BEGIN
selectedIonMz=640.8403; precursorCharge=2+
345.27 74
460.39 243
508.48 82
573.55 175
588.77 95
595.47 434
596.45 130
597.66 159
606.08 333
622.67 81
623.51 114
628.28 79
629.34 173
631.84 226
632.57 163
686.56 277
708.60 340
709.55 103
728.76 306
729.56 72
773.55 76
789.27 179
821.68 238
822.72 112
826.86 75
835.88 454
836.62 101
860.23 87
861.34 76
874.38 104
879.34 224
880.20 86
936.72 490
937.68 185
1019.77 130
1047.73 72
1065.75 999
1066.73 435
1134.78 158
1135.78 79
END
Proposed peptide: SKEDLISFVDK
Assignment confidence: 99%
Chemical formula: C57H93N13O20
Calculated mass: 1279.6660 Da
Explained intensity: 65%
Backbone bonds with an ion: 9 of 10
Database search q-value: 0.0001
From protein: Protein disulfide-isomerase (SELMODRAFT_142613, D8R0G0)
Protein positions: 462-472
Organism: Selaginella moellendorffii
Assigned peaks:
y4+	508.48
y5+	595.47
y6+	708.60
y7+	821.68
y8+	936.72
y9+	1065.75
y10++	597.66
b3+	345.27
b4+	460.39
b5+	573.55
b6+	686.56
b7+	773.55
b9+	1019.77
b10+	1134.78
y9-H2O+	1047.73
p-H2O++	631.84
y5+ isotope	596.45
y6+ isotope	709.55
y7+ isotope	822.72
y8+ isotope	937.68
y9+ isotope	1066.73
b10+ isotope	1135.78

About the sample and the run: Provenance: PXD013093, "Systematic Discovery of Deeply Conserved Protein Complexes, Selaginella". Sample source (organism): Selaginella moellendorffii. Sample conditions: run type: fraction series; material: green tissue; extract: native protein extract, size exclusion chromatography; fraction: SEC fraction 26. Digested with trypsin. Spectra were acquired on Orbitrap Fusion Lumos. Fragments were measured at unit resolution, so match them within 0.5 m/z.